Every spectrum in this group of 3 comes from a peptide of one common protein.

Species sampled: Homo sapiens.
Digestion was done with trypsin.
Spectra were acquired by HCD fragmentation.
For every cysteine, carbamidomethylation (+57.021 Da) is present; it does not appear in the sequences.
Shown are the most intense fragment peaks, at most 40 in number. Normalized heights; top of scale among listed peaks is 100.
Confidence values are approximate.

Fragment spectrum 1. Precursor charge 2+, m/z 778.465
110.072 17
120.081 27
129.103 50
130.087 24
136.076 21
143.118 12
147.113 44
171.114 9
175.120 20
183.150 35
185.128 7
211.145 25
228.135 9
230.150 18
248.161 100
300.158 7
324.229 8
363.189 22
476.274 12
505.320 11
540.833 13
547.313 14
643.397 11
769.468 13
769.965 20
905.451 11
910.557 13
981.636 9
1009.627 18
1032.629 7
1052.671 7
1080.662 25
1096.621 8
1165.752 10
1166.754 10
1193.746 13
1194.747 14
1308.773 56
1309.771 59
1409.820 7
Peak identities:
y1 +K 147.113
y2 +T 248.161
y3 +D 363.189
y4 +L 476.274
y5 +A 547.313
b2 +PI 211.145
b3 +L 324.229
b5 +YR 643.397
b8 +PVA 910.557
b9 +V 1009.627
b9²⁺ 505.320
b10 +A 1080.662
b10²⁺ 540.833
b11 +L 1193.746
b12 +D 1308.773
b13 +T 1409.820
y1-H2O 129.103
y1-NH3 130.087
y2-H2O 230.150
a2 183.150
a10 1052.671
a11 1165.752
precursor-H2O²⁺ 769.468
precursor-NH3²⁺ 769.965
internal VA-CO 143.118
internal VA 171.114
internal AL 185.128
internal ALD 300.158
imm. Y 136.076
a11 iso1 1166.754
b11 iso1 1194.747
b12 iso1 1309.771
Best candidate: PILYRPVAVALDTK (confidence 99%)

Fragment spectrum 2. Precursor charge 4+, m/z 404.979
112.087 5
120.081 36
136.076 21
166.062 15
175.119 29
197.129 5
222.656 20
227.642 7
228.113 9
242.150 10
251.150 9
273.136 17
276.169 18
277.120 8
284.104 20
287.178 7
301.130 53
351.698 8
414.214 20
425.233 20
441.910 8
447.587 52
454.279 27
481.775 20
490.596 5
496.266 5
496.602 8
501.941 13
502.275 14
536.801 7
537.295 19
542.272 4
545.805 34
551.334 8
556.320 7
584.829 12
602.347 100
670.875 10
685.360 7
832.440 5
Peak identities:
y1 +R 175.119
y3²⁺ +LR 222.656
y4²⁺ +E 287.178
y5²⁺ +E 351.698
y6²⁺ +F 425.233
y7²⁺ +L 481.775
y8²⁺ +Q 545.805
y9²⁺ +L 602.347
y10²⁺ +H 670.875
y10³⁺ 447.587
y11³⁺ +Y 501.941
b3 +IYH 414.214
y4-NH3 556.320
y5-NH3 685.360
y6-NH3 832.440
y8-H2O²⁺ 536.801
y8-NH3²⁺ 537.295
internal LQ 242.150
internal HL 251.150
internal YH-CO 273.136
internal FE 277.120
internal YH 301.130
internal YHLQ 542.272
imm. R-NH3 112.087
imm. F 120.081
imm. Y 136.076
y11³⁺ iso1 502.275
Best candidate: IYHLQLFEELRR (confidence 99%)

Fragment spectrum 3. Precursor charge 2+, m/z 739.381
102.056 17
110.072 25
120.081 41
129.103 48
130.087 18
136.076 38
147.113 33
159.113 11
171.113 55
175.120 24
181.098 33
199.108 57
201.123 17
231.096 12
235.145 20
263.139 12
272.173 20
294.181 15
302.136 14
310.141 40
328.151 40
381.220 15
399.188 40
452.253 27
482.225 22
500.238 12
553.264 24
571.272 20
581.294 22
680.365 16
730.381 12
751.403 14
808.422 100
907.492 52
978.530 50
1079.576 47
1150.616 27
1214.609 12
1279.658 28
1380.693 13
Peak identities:
y1 +K 147.113
y2 +F 294.181
y4 +AS 452.253
y5 +E 581.294
y6 +V 680.365
y7 +A 751.403
y8 +G 808.422
y9 +V 907.492
y10 +A 978.530
y11 +T 1079.576
y12 +A 1150.616
y13 +E 1279.658
y14 +T 1380.693
b2 +PT 199.108
b3 +E 328.151
b4 +A 399.188
b5 +T 500.238
b6 +A 571.272
y1-H2O 129.103
y1-NH3 130.087
b2-H2O 181.098
b3-H2O 310.141
b5-H2O 482.225
b6-H2O 553.264
a2 171.113
precursor-H2O²⁺ 730.381
internal TEA 302.136
imm. E 102.056
imm. F 120.081
Best candidate: PTEATAVGAVEASFK (confidence 99%)

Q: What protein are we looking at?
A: Pyruvate kinase PKM (PKM, P14618).

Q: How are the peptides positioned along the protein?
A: PILYRPVAVALDTK (102-115), IYHLQLFEELRR (389-400), PTEATAVGAVEASFK (408-422).

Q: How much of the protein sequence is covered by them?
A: 41 of the 531 residues, or 8%.